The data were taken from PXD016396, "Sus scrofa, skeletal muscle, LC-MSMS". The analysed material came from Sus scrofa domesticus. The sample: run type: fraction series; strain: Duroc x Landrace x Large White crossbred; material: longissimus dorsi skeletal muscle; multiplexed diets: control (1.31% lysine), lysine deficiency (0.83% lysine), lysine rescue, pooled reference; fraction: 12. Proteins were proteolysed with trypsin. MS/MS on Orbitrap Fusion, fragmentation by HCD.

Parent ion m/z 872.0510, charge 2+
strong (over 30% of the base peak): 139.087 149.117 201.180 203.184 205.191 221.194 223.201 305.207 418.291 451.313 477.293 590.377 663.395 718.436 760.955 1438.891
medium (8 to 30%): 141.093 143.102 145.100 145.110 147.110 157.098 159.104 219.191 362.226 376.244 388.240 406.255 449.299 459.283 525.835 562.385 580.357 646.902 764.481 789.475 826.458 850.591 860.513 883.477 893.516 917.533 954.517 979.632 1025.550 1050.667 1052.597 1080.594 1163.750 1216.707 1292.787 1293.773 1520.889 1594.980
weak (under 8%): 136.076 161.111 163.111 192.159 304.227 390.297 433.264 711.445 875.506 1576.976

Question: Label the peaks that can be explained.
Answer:
| m/z | ion |
|---|---|
| 451.313 | y1+ |
| 305.207 | tag ion |
| 418.291 | b1+ |
| 979.632 | b3+ |
| 1292.787 | b6+ |
| 1050.667 | b4+ |
| 850.591 | b2+ |
| 893.516 | y5+ |
| 764.481 | y4+ |
| 525.835 | b4++ |
| 580.357 | y2+ |
| 1163.750 | b5+ |
| 646.902 | b6++ |
| 390.297 | a1+ |
| 875.506 | y5-H2O+ |

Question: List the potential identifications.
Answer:
- [+304.2054]-LK[+304.2054]EALEK[+304.2054] (0.95)

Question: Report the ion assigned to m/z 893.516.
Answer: m/z 893.516 is identified as y5+, representing the last 5 residues (EALEK), charge 1+.

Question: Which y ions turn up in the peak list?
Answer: y1, y2, y4 and y5.

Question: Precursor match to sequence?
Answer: The error is -11.2 ppm relative to the theoretical m/z of 872.0608.